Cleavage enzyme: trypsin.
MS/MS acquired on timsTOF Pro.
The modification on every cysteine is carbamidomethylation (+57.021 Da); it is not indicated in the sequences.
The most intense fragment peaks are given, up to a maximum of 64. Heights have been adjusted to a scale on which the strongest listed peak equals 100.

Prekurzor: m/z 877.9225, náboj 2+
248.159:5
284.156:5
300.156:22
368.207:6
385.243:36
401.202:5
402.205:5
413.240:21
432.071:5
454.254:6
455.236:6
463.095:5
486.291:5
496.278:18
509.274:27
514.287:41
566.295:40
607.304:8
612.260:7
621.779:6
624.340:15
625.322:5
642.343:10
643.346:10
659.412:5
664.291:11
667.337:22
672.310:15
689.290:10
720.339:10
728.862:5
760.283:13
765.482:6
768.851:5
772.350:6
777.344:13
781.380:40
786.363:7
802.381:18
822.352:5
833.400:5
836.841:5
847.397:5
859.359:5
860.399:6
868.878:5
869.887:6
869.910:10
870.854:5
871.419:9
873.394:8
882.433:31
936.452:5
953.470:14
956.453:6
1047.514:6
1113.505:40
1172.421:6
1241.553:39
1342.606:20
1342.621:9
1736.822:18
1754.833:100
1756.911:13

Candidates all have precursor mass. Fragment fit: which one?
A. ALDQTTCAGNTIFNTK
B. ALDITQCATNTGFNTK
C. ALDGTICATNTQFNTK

Candidate B: ALDITQCATNTGFNTK.

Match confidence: 0.99
Fragment ions: 1754.833 -> precursor, 514.287 -> b5, 566.295 -> y5, 781.380 -> y7, 1113.505 -> y10, 1241.553 -> y11, 385.243 -> a4, 882.433 -> y8, 509.274 -> y4, 667.337 -> y6, 300.156 -> b3, 413.240 -> b4, 1342.606 -> y12, 496.278 -> b5-H2O, 802.381 -> b7, 624.340 -> b6-H2O, 953.470 -> y9, 777.344 -> y14-NH3++, 642.343 -> b6, 956.453 -> b9-H2O, 936.452 -> y9-NH3, 248.159 -> y2, 486.291 -> a5, 833.400 -> y15-H2O++, 625.322 -> b6-NH3